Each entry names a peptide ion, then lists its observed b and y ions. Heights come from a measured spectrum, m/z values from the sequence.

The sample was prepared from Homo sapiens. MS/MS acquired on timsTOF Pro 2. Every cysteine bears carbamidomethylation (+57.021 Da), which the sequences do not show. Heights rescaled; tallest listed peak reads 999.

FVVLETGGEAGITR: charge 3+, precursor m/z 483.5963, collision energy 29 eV
(932.472 196) (b9)
(861.442 177) (y9)
(760.395 137) (y8)
(703.373 541) (y7)
(689.387 288) (b6)
(646.352 319) (y6)
(588.339 184) (b5)
(552.288 180) (y11++)
(517.309 999) (y5)
(446.272 559) (y4)
(431.225 314) (y9++)
(389.251 246) (y3)
(346.213 331) (b3)
(247.144 496) (b2)

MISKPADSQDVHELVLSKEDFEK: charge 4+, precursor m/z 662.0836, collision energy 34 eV
(1207.657 286) (y10)
(1094.573 249) (y9)
(1093.534 999) (y19++)
(1073.493 387) (b10)
(1009.489 491) (y17++)
(995.504 494) (y8)
(951.976 252) (y16++)
(925.969 511) (b17++)
(882.453 451) (b16++)
(882.420 545) (y7)
(844.430 313) (y14++)
(830.408 155) (b8)
(825.911 743) (b15++)
(795.388 360) (y6)
(776.377 185) (b14++)
(737.383 669) (y12++)
(719.835 737) (b13++)
(668.853 572) (y11++)
(667.293 488) (y5)
(655.314 552) (b12++)
(538.251 528) (y4)
(498.256 612) (y8++)
(441.714 494) (y7++)
(423.224 410) (y3)

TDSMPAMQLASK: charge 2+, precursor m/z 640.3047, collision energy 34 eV
(1063.527 233) (y10)
(976.495 301) (y9)
(845.455 585) (y8)
(748.402 91) (y7)
(677.365 999) (y6)
(546.325 334) (y5)
(435.154 614) (b4)
(418.266 378) (y4)
(305.182 643) (y3)
(304.114 501) (b3)

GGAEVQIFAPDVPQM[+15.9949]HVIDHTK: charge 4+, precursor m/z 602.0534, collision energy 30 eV
(875.933 305) (y15++)
(849.458 264) (y7)
(802.409 176) (b8)
(766.880 999) (y13++)
(655.341 305) (b7)
(611.306 105) (y10++)
(414.198 460) (b5)

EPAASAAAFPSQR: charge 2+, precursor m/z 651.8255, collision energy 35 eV
(1076.548 155) (y11)
(1005.511 271) (y10)
(934.474 611) (y9)
(913.441 238) (b10)
(847.442 505) (y8)
(816.389 350) (b9)
(776.405 754) (y7)
(705.368 452) (y6)
(669.320 419) (b8)
(634.331 471) (y5)
(598.283 535) (b7)
(527.246 358) (b6)
(487.262 999) (y4)
(390.210 528) (y3)
(298.140 501) (b3)

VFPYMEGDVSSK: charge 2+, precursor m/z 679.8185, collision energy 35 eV
(1112.493 815) (y10)
(1015.440 473) (y9)
(852.377 999) (y8)
(721.336 946) (y7)
(592.294 795) (y6)
(535.272 953) (y5)
(420.245 808) (y4)

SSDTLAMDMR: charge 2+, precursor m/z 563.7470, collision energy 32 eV
(952.423 151) (y8)
(837.396 278) (y7)
(736.348 297) (y6)
(623.264 999) (y5)
(575.267 194) (b6)
(552.227 183) (y4)
(504.230 237) (b5)
(421.186 163) (y3)
(391.146 123) (b4)
(306.159 230) (y2)
(290.098 283) (b3)

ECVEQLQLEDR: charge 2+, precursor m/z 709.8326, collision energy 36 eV
(1129.585 357) (y9)
(1129.519 292) (b9)
(1030.516 310) (y8)
(1000.477 579) (b8)
(901.474 416) (y7)
(773.415 671) (y6)
(660.331 999) (y5)
(646.250 332) (b5)
(532.273 430) (y4)
(419.188 335) (y3)
(290.146 449) (y2)

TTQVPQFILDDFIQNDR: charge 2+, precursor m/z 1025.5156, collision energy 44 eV
(1620.802 135) (y13)
(1395.690 49) (y11)
(1248.622 220) (y10)
(1135.538 171) (y9)
(1028.578 99) (b9)
(1022.454 161) (y8)
(915.493 175) (b8)
(907.427 37) (y7)
(802.409 130) (b7)
(792.400 148) (y6)
(655.341 142) (b6)
(645.331 100) (y5)
(532.247 155) (y4)
(527.282 497) (b5)
(430.230 999) (b4)
(404.189 108) (y3)
(331.161 500) (b3)
(290.146 187) (y2)

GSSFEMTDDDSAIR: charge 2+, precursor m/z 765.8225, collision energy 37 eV
(1386.584 116) (y12)
(1299.552 120) (y11)
(1152.484 426) (y10)
(1023.441 664) (y9)
(892.401 999) (y8)
(855.319 234) (b8)
(791.353 805) (y7)
(740.292 229) (b7)
(676.326 356) (y6)
(639.244 386) (b6)
(561.299 176) (y5)
(508.204 289) (b5)
(446.272 585) (y4)
(379.161 287) (b4)
(359.240 314) (y3)
(288.203 308) (y2)

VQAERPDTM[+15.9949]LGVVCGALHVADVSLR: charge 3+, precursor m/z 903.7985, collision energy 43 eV
(1412.720 318) (b13)
(1396.737 367) (y13)
(1313.652 210) (b12)
(1297.668 410) (y12)
(1214.583 429) (b11)
(1211.596 462) (b23++)
(1206.112 262) (y22++)
(1157.562 387) (b10)
(1141.591 432) (y21++)
(1137.637 305) (y11)
(1118.546 331) (b21++)
(1080.616 305) (y10)
(1044.478 262) (b9)
(1025.514 367) (b19++)
(1009.579 223) (y9)
(975.980 737) (b18++)
(907.450 350) (b17++)
(906.977 203) (y17++)
(897.442 436) (b8)
(896.495 577) (y8)
(850.908 570) (b16++)
(833.459 518) (y16++)
(796.395 373) (b7)
(786.879 455) (b14++)
(776.917 547) (y15++)
(759.436 914) (y7)
(748.406 485) (y14++)
(706.864 416) (b13++)
(698.872 432) (y13++)
(660.367 999) (y6)
(657.330 626) (b12++)
(649.338 606) (y12++)
(607.795 344) (b11++)
(589.330 265) (y5)
(584.315 743) (b5)
(579.285 550) (b10++)
(569.322 544) (y11++)
(540.812 504) (y10++)
(522.743 563) (b9++)
(505.293 724) (y9++)
(474.303 947) (y4)
(449.225 301) (b8++)
(448.751 632) (y8++)
(428.214 318) (b4)
(375.235 344) (y3)
(228.134 341) (b2)

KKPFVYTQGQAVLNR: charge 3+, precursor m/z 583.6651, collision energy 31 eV
(1248.670 302) (y11)
(1149.601 504) (y10)
(992.556 298) (b8)
(986.538 256) (y9)
(885.490 403) (y8)
(763.450 541) (b6)
(757.432 264) (y7)
(700.410 533) (y6)
(624.840 197) (b11++)
(624.838 105) (y11++)
(600.387 437) (b5)
(589.322 344) (b10++)
(572.352 537) (y5)
(501.318 197) (b4)
(501.314 785) (y4)
(496.782 999) (b8++)
(432.753 798) (b7++)
(402.246 403) (y3)
(289.162 688) (y2)

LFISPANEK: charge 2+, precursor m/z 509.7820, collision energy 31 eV
(905.473 292) (y8)
(872.451 341) (b8)
(758.404 669) (y7)
(645.320 999) (y6)
(558.288 547) (y5)
(461.235 393) (y4)
(390.198 320) (y3)
(374.244 333) (b3)
(261.160 468) (b2)